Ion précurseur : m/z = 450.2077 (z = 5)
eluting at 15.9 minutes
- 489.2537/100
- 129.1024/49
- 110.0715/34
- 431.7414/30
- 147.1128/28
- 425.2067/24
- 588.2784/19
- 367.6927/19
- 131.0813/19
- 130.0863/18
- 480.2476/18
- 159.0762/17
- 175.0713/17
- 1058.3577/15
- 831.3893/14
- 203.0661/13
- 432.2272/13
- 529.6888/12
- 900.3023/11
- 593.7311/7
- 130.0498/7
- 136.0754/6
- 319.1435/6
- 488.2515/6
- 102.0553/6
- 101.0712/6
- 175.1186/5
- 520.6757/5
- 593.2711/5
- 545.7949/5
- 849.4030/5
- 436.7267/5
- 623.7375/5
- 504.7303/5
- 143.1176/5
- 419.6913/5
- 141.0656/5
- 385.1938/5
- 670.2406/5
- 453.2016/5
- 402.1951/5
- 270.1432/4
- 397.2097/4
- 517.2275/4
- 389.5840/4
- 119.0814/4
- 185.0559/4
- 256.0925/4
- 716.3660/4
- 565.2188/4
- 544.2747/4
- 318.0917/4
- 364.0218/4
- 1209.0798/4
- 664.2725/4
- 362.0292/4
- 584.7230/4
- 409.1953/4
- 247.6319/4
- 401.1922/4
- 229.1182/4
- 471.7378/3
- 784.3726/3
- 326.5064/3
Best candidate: no peptide assigned

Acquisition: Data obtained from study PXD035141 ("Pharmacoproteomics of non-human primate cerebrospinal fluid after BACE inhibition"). Derived from Macaca mulatta. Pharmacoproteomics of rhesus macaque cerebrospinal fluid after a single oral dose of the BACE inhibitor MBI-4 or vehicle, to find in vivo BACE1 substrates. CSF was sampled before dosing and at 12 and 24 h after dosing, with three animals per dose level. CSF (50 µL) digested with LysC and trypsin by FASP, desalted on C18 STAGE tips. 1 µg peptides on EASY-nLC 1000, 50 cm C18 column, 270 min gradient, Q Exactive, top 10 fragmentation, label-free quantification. Recorded for this sample: material: cerebrospinal fluid. Digest: trypsin. Acquired on Q Exactive with HCD.